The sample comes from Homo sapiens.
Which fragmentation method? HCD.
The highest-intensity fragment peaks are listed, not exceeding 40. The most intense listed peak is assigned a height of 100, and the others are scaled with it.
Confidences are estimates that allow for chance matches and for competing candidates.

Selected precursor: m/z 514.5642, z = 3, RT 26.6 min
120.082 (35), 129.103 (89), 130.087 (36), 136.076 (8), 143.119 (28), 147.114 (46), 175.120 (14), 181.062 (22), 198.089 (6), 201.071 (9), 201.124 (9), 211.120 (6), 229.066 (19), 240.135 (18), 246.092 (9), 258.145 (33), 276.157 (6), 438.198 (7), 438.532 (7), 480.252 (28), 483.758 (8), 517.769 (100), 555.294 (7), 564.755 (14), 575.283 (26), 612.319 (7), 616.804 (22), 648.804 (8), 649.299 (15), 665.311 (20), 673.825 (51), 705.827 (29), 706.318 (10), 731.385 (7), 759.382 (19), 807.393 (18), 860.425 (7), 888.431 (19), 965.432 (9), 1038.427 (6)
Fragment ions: y1 at 147.114 | y2 at 276.157 | y4 at 480.252 | y7 at 807.393 | y9^2 at 517.769 | y10^2 at 575.283 | y11^2 at 648.804 | y12^2 at 705.827 | b2 at 246.092 | y1-H2O at 129.103 | y1-NH3 at 130.087 | y2-H2O at 258.145 | y11-CH4SO^2 at 616.804 | y12-CH4SO^2 at 673.825 | b2-NH3 at 229.066 | immonium F at 120.082
Candidates:
- MNM(ox)DARPTEGFEK, secure, 99%
PTMs: oxidation on M3 | Elemental formula: C63H100N18O23S2 | Backbone bonds with an ion: 8 of 12 | Measured neutral mass: 1540.671 Da